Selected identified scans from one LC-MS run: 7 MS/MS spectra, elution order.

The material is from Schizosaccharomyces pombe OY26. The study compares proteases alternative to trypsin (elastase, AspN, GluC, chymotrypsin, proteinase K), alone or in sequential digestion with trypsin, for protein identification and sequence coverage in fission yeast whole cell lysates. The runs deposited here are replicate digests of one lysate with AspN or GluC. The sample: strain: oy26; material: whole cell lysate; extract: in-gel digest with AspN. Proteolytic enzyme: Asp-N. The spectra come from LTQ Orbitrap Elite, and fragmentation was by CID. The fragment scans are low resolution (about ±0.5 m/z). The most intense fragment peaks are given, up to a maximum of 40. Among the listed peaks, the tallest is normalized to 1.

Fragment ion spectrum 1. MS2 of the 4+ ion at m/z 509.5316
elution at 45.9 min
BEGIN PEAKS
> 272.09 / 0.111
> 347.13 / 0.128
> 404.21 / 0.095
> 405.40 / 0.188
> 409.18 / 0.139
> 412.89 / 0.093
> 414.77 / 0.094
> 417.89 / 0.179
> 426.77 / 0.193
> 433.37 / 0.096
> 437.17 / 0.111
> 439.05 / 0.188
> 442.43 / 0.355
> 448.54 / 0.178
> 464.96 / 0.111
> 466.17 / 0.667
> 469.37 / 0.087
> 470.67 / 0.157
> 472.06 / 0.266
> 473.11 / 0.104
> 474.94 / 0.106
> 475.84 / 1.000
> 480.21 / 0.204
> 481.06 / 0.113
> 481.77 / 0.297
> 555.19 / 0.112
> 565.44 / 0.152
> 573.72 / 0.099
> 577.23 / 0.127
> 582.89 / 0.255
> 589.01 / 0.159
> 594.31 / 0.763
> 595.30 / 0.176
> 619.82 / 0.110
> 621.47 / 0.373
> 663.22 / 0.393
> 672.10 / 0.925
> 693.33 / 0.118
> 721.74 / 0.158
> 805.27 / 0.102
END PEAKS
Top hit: DVRNKQKTSALTVNAHPGV
Confidence in the match: probable, 90%
Modifications: none
Theoretical neutral mass: 2034.0970 Da
Share of listed intensity explained: 31%
Source protein: Ribosome assembly protein rrb1 (rrb1, Q9P783)
Ions assigned:
BEGIN PEAKS
> 272.09 / 0.111 = y3
> 347.13 / 0.128 = ?
> 404.21 / 0.095 = ?
> 405.40 / 0.188 = ?
> 409.18 / 0.139 = y4
> 412.89 / 0.093 = ?
> 414.77 / 0.094 = ?
> 417.89 / 0.179 = ?
> 426.77 / 0.193 = ?
> 433.37 / 0.096 = ?
> 437.17 / 0.111 = ?
> 439.05 / 0.188 = ?
> 442.43 / 0.355 = ?
> 448.54 / 0.178 = ?
> 464.96 / 0.111 = ?
> 466.17 / 0.667 = ?
> 469.37 / 0.087 = ?
> 470.67 / 0.157 = ?
> 472.06 / 0.266 = ?
> 473.11 / 0.104 = ?
> 474.94 / 0.106 = ?
> 475.84 / 1.000 = ?
> 480.21 / 0.204 = y5
> 481.06 / 0.113 = ?
> 481.77 / 0.297 = ?
> 555.19 / 0.112 = ?
> 565.44 / 0.152 = ?
> 573.72 / 0.099 = ?
> 577.23 / 0.127 = y6-NH3
> 582.89 / 0.255 = ?
> 589.01 / 0.159 = ?
> 594.31 / 0.763 = y6
> 595.30 / 0.176 = ?
> 619.82 / 0.110 = ?
> 621.47 / 0.373 = b11(2+)
> 663.22 / 0.393 = ?
> 672.10 / 0.925 = b12(2+)
> 693.33 / 0.118 = y7
> 721.74 / 0.158 = b13(2+)
> 805.27 / 0.102 = ?
END PEAKS

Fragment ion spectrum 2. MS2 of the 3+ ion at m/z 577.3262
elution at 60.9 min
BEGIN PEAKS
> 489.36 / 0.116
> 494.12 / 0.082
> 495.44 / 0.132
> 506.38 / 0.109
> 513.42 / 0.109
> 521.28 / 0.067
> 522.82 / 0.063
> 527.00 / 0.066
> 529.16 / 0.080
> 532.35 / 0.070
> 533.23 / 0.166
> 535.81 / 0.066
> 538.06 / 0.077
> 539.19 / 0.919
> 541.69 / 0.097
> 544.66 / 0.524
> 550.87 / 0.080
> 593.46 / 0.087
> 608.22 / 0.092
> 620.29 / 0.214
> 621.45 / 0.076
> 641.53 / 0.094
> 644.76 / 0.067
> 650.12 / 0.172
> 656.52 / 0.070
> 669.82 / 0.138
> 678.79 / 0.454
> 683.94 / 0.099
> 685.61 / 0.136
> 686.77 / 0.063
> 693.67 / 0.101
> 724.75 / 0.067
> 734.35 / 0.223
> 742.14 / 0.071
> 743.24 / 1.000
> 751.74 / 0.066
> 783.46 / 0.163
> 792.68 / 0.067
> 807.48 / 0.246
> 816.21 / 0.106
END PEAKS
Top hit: DMKNVKRLAEIGEKV
Confidence in the match: secure, 99%
Modifications: none
Theoretical neutral mass: 1728.9556 Da
Share of listed intensity explained: 41%
Source protein: Uncharacterized hydrolase C25B8.12c (SPAC25B8.12c, Q9UTA6)
Ions assigned:
BEGIN PEAKS
> 489.36 / 0.116 = b4
> 494.12 / 0.082 = ?
> 495.44 / 0.132 = ?
> 506.38 / 0.109 = ?
> 513.42 / 0.109 = ?
> 521.28 / 0.067 = ?
> 522.82 / 0.063 = ?
> 527.00 / 0.066 = ?
> 529.16 / 0.080 = ?
> 532.35 / 0.070 = ?
> 533.23 / 0.166 = ?
> 535.81 / 0.066 = ?
> 538.06 / 0.077 = ?
> 539.19 / 0.919 = y14(3+)
> 541.69 / 0.097 = ?
> 544.66 / 0.524 = ?
> 550.87 / 0.080 = ?
> 593.46 / 0.087 = b10(2+)
> 608.22 / 0.092 = ?
> 620.29 / 0.214 = ?
> 621.45 / 0.076 = ?
> 641.53 / 0.094 = ?
> 644.76 / 0.067 = ?
> 650.12 / 0.172 = b11(2+)
> 656.52 / 0.070 = ?
> 669.82 / 0.138 = ?
> 678.79 / 0.454 = y12(2+) or b12(2+)
> 683.94 / 0.099 = ?
> 685.61 / 0.136 = ?
> 686.77 / 0.063 = ?
> 693.67 / 0.101 = ?
> 724.75 / 0.067 = ?
> 734.35 / 0.223 = ?
> 742.14 / 0.071 = ?
> 743.24 / 1.000 = b13(2+)
> 751.74 / 0.066 = ?
> 783.46 / 0.163 = ?
> 792.68 / 0.067 = ?
> 807.48 / 0.246 = ?
> 816.21 / 0.106 = ?
END PEAKS

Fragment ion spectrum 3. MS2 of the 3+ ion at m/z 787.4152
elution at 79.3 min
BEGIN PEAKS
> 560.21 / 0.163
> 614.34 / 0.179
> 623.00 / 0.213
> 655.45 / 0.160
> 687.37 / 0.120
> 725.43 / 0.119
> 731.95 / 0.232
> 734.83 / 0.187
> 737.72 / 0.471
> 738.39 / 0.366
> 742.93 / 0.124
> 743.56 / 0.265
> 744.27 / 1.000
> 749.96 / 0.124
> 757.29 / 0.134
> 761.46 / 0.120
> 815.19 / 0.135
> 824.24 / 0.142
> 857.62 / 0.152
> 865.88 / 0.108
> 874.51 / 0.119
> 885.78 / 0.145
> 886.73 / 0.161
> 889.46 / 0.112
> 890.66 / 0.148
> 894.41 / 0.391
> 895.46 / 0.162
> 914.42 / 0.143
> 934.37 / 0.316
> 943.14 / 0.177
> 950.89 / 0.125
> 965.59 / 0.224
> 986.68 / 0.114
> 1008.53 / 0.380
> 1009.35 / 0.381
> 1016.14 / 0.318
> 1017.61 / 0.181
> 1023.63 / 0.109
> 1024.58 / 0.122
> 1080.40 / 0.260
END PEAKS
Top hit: (ac)-SSKSSLELANNAVKSNDIEKAI
Confidence in the match: probable, 90%
Modifications: acetylation on the N-terminus
Theoretical neutral mass: 2359.2231 Da
Share of listed intensity explained: 19%
Source protein: Probable 26S proteasome regulatory subunit rpn6 (rpn6, Q9P7S2)
Ions assigned:
BEGIN PEAKS
> 560.21 / 0.163 = ?
> 614.34 / 0.179 = ?
> 623.00 / 0.213 = b12(2+)
> 655.45 / 0.160 = ?
> 687.37 / 0.120 = ?
> 725.43 / 0.119 = ?
> 731.95 / 0.232 = ?
> 734.83 / 0.187 = ?
> 737.72 / 0.471 = ?
> 738.39 / 0.366 = ?
> 742.93 / 0.124 = ?
> 743.56 / 0.265 = ?
> 744.27 / 1.000 = ?
> 749.96 / 0.124 = ?
> 757.29 / 0.134 = ?
> 761.46 / 0.120 = b7
> 815.19 / 0.135 = ?
> 824.24 / 0.142 = ?
> 857.62 / 0.152 = ?
> 865.88 / 0.108 = ?
> 874.51 / 0.119 = b8
> 885.78 / 0.145 = ?
> 886.73 / 0.161 = ?
> 889.46 / 0.112 = y8
> 890.66 / 0.148 = ?
> 894.41 / 0.391 = b17(2+)
> 895.46 / 0.162 = ?
> 914.42 / 0.143 = ?
> 934.37 / 0.316 = ?
> 943.14 / 0.177 = ?
> 950.89 / 0.125 = b18(2+)
> 965.59 / 0.224 = ?
> 986.68 / 0.114 = ?
> 1008.53 / 0.380 = y19(2+)
> 1009.35 / 0.381 = ?
> 1016.14 / 0.318 = ?
> 1017.61 / 0.181 = y9
> 1023.63 / 0.109 = ?
> 1024.58 / 0.122 = ?
> 1080.40 / 0.260 = ?
END PEAKS

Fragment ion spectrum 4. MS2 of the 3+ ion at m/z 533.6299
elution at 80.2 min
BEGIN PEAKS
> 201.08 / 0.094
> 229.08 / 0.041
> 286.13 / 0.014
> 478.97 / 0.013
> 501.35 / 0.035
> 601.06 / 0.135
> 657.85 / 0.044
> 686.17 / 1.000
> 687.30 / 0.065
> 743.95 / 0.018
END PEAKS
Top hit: DIGIDESRVIPGSLK
Confidence in the match: probable, 90%
Modifications: none
Theoretical neutral mass: 1597.8675 Da
Share of listed intensity explained: 93%
Source protein: Alanine--tRNA ligase (ala1, O13914)
Ions assigned:
BEGIN PEAKS
> 201.08 / 0.094 = a2
> 229.08 / 0.041 = b2
> 286.13 / 0.014 = b3
> 478.97 / 0.013 = ?
> 501.35 / 0.035 = y5
> 601.06 / 0.135 = y11(2+)
> 657.85 / 0.044 = y12(2+)
> 686.17 / 1.000 = y13(2+)
> 687.30 / 0.065 = ?
> 743.95 / 0.018 = ?
END PEAKS

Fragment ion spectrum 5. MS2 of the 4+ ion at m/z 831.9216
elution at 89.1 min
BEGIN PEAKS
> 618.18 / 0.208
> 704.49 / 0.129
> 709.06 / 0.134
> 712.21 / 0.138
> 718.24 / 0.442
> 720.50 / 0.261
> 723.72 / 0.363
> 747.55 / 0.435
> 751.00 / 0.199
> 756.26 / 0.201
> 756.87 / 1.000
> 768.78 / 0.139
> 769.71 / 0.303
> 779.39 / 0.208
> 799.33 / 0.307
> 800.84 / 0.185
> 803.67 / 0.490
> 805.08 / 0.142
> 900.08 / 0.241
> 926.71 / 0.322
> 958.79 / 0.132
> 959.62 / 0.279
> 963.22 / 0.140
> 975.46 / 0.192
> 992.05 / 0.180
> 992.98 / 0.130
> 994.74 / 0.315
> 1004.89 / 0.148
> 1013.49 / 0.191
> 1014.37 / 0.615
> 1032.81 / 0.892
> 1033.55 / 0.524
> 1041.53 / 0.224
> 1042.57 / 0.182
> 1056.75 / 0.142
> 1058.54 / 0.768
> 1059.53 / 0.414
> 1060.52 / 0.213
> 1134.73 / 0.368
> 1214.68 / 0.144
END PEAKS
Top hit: DLRAYTPGYKFSHWEMKGVPLRLEYGPN
Confidence in the match: probable, 90%
Modifications: none
Theoretical neutral mass: 3323.6550 Da
Share of listed intensity explained: 34%
Source protein: Putative proline--tRNA ligase C19C7.06 (prs1, O60155)
Ions assigned:
BEGIN PEAKS
> 618.18 / 0.208 = b15(3+)
> 704.49 / 0.129 = b17(3+)
> 709.06 / 0.134 = ?
> 712.21 / 0.138 = ?
> 718.24 / 0.442 = ?
> 720.50 / 0.261 = b6
> 723.72 / 0.363 = b18(3+)
> 747.55 / 0.435 = ?
> 751.00 / 0.199 = ?
> 756.26 / 0.201 = ?
> 756.87 / 1.000 = ?
> 768.78 / 0.139 = ?
> 769.71 / 0.303 = ?
> 779.39 / 0.208 = ?
> 799.33 / 0.307 = ?
> 800.84 / 0.185 = ?
> 803.67 / 0.490 = ?
> 805.08 / 0.142 = ?
> 900.08 / 0.241 = ?
> 926.71 / 0.322 = b15(2+)
> 958.79 / 0.132 = ?
> 959.62 / 0.279 = ?
> 963.22 / 0.140 = ?
> 975.46 / 0.192 = ?
> 992.05 / 0.180 = b16(2+)
> 992.98 / 0.130 = ?
> 994.74 / 0.315 = ?
> 1004.89 / 0.148 = ?
> 1013.49 / 0.191 = ?
> 1014.37 / 0.615 = ?
> 1032.81 / 0.892 = b26(3+) or y26(3+)
> 1033.55 / 0.524 = ?
> 1041.53 / 0.224 = y9-NH3
> 1042.57 / 0.182 = y9-NH3+i
> 1056.75 / 0.142 = ?
> 1058.54 / 0.768 = y9
> 1059.53 / 0.414 = y9+i
> 1060.52 / 0.213 = ?
> 1134.73 / 0.368 = ?
> 1214.68 / 0.144 = y11
END PEAKS

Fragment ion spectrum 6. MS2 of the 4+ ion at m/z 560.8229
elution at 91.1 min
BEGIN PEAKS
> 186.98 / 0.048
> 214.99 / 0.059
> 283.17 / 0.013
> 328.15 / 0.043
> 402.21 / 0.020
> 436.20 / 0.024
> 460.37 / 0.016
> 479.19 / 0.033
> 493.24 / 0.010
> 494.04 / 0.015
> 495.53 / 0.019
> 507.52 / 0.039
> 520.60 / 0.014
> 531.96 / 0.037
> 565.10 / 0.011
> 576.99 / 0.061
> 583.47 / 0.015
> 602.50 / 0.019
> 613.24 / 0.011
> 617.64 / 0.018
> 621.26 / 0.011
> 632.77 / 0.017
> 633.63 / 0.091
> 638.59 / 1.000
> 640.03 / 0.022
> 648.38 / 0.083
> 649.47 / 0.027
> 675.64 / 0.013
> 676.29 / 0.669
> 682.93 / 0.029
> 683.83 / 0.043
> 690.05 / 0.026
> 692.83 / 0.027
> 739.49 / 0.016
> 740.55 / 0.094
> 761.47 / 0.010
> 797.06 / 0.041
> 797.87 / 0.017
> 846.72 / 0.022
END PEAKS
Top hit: DVIPAGRGMKNVQLLVINRF
Confidence in the match: probable, 90%
Modifications: none
Theoretical neutral mass: 2239.2623 Da
Share of listed intensity explained: 77%
Source protein: L-2-aminoadipate reductase (lys1, P40976)
Ions assigned:
BEGIN PEAKS
> 186.98 / 0.048 = a2
> 214.99 / 0.059 = b2
> 283.17 / 0.013 = ?
> 328.15 / 0.043 = b3
> 402.21 / 0.020 = ?
> 436.20 / 0.024 = y3
> 460.37 / 0.016 = ?
> 479.19 / 0.033 = ?
> 493.24 / 0.010 = ?
> 494.04 / 0.015 = ?
> 495.53 / 0.019 = ?
> 507.52 / 0.039 = ?
> 520.60 / 0.014 = ?
> 531.96 / 0.037 = ?
> 565.10 / 0.011 = ?
> 576.99 / 0.061 = ?
> 583.47 / 0.015 = ?
> 602.50 / 0.019 = ?
> 613.24 / 0.011 = ?
> 617.64 / 0.018 = ?
> 621.26 / 0.011 = ?
> 632.77 / 0.017 = ?
> 633.63 / 0.091 = ?
> 638.59 / 1.000 = y17(3+)
> 640.03 / 0.022 = ?
> 648.38 / 0.083 = y5
> 649.47 / 0.027 = y5+i
> 675.64 / 0.013 = ?
> 676.29 / 0.669 = y18(3+)
> 682.93 / 0.029 = ?
> 683.83 / 0.043 = b13(2+)
> 690.05 / 0.026 = ?
> 692.83 / 0.027 = ?
> 739.49 / 0.016 = ?
> 740.55 / 0.094 = b14(2+)
> 761.47 / 0.010 = ?
> 797.06 / 0.041 = b15(2+)
> 797.87 / 0.017 = ?
> 846.72 / 0.022 = b16(2+)
END PEAKS

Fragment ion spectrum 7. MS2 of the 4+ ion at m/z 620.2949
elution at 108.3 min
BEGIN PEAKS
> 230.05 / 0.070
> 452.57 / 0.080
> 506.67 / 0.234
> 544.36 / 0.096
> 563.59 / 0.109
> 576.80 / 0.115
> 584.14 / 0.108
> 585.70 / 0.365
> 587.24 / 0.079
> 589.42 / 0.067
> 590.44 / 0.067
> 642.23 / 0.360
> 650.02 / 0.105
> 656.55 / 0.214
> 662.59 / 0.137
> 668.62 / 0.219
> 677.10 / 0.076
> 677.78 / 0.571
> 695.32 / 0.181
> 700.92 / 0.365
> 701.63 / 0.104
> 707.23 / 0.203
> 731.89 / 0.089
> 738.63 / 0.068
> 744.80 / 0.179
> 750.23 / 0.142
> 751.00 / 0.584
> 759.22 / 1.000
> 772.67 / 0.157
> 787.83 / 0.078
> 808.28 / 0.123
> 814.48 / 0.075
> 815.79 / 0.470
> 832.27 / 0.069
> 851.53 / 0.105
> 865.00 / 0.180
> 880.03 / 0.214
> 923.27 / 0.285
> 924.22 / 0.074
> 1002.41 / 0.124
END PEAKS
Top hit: DNMDGTSGALYAIFFHGFAKGMK
Confidence in the match: probable, 90%
Modifications: none
Theoretical neutral mass: 2477.1508 Da
Share of listed intensity explained: 47%
Source protein: Dihydroxyacetone kinase 1 (dak1, O13902)
Ions assigned:
BEGIN PEAKS
> 230.05 / 0.070 = b2
> 452.57 / 0.080 = ?
> 506.67 / 0.234 = ?
> 544.36 / 0.096 = ?
> 563.59 / 0.109 = b11(2+)
> 576.80 / 0.115 = ?
> 584.14 / 0.108 = ?
> 585.70 / 0.365 = y10(2+)
> 587.24 / 0.079 = ?
> 589.42 / 0.067 = ?
> 590.44 / 0.067 = ?
> 642.23 / 0.360 = y11(2+)
> 650.02 / 0.105 = ?
> 656.55 / 0.214 = ?
> 662.59 / 0.137 = ?
> 668.62 / 0.219 = y19(3+) or y12-H2O(2+)
> 677.10 / 0.076 = ?
> 677.78 / 0.571 = y12(2+)
> 695.32 / 0.181 = ?
> 700.92 / 0.365 = ?
> 701.63 / 0.104 = ?
> 707.23 / 0.203 = ?
> 731.89 / 0.089 = ?
> 738.63 / 0.068 = y7
> 744.80 / 0.179 = ?
> 750.23 / 0.142 = ?
> 751.00 / 0.584 = ?
> 759.22 / 1.000 = y13(2+)
> 772.67 / 0.157 = ?
> 787.83 / 0.078 = ?
> 808.28 / 0.123 = ?
> 814.48 / 0.075 = ?
> 815.79 / 0.470 = y14(2+)
> 832.27 / 0.069 = b9-NH3
> 851.53 / 0.105 = ?
> 865.00 / 0.180 = ?
> 880.03 / 0.214 = ?
> 923.27 / 0.285 = y17(2+)
> 924.22 / 0.074 = ?
> 1002.41 / 0.124 = y19(2+)
END PEAKS